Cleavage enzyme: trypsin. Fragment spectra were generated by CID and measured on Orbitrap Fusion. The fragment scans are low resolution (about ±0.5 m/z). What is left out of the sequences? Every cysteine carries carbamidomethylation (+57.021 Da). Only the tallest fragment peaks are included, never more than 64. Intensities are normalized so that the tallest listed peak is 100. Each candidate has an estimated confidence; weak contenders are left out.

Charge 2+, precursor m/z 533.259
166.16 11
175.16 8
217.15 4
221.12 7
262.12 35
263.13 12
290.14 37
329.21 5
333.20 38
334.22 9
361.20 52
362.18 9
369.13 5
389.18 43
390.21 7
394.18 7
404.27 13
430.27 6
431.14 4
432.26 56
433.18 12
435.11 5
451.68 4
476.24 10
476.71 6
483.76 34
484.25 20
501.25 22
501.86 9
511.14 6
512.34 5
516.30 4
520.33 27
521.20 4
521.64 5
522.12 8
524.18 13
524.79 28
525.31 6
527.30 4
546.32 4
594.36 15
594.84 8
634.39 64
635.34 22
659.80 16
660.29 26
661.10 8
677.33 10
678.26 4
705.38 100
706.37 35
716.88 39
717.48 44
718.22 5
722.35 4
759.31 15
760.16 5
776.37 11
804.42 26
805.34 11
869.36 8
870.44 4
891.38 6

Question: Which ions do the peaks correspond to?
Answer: 175.16 y1 +R, 290.14 y2 +D, 389.18 y3 +V, 520.33 y4 +M, 634.39 y5 +N, 705.38 y6 +A, 804.42 y7 +V, 476.24 y8^2+ +F, 262.12 b3 +GGF, 361.20 b4 +V, 432.26 b5 +A, 546.32 b6 +N, 677.33 b7 +M, 776.37 b8 +V, 891.38 b9 +D, 660.29 b7-NH3, 759.31 b8-NH3, 333.20 a4, 404.27 a5, 524.18 parent-H2O^2+, 362.18 b4 isotope, 390.21 y3 isotope, 433.18 b5 isotope, 521.20 y4 isotope, 635.34 y5 isotope, 661.10 b7-NH3 isotope, 678.26 b7 isotope, 706.37 y6 isotope, 760.16 b8-NH3 isotope, 805.34 y7 isotope

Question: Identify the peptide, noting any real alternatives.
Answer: GGFVANMVDR, confident, 99%

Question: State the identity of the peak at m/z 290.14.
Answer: The signal at m/z 290.14 corresponds to y2, namely the last 2 residues (DR), charge 1+.

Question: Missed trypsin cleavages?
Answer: The peptide contains none.